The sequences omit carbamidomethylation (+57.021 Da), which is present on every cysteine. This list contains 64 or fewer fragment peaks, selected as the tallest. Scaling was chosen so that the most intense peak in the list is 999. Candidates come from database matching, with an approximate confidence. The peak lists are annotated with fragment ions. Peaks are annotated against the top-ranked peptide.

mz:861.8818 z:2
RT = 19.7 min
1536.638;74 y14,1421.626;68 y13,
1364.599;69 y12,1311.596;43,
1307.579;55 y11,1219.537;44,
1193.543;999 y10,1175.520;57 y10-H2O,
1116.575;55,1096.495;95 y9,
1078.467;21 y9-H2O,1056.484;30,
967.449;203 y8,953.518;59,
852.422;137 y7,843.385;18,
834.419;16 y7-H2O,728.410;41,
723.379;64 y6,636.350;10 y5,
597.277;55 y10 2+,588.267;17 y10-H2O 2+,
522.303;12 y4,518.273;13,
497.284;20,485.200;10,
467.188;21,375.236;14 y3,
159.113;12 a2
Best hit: SVDGGNPEDESNFSIR
Match confidence: 99%
Alternatives: nothing close
Elemental formula: C70H107N21O30
Theoretical neutral mass: 1721.7493 Da
Error: -0.1 ppm
Share of listed intensity explained: 85%
Backbone bonds with an ion: 12 of 15
From protein: tRNA (guanine-N(7)-)-methyltransferase non-catalytic subunit (PPAR00522_LOCUS13096, A0A7S0V9T9)
Location: 81-96
Measured neutral mass: 1721.749 Da
Residues the ladder does not order: S1-V2, S14-R16

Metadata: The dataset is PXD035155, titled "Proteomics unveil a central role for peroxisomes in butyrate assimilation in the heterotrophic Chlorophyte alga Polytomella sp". The sample material stems from Polytomella sp. SAG 198.80. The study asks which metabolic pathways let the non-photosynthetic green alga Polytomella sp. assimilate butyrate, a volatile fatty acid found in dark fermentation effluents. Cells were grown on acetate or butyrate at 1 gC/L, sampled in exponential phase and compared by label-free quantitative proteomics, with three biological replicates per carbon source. Recorded for this sample: strain: SAG 198.80; material: cells; medium: HAP medium with acetate (1 gC/L); time: exponential growth phase. Proteins were cut into peptides with trypsin. The data come from Q Exactive HF.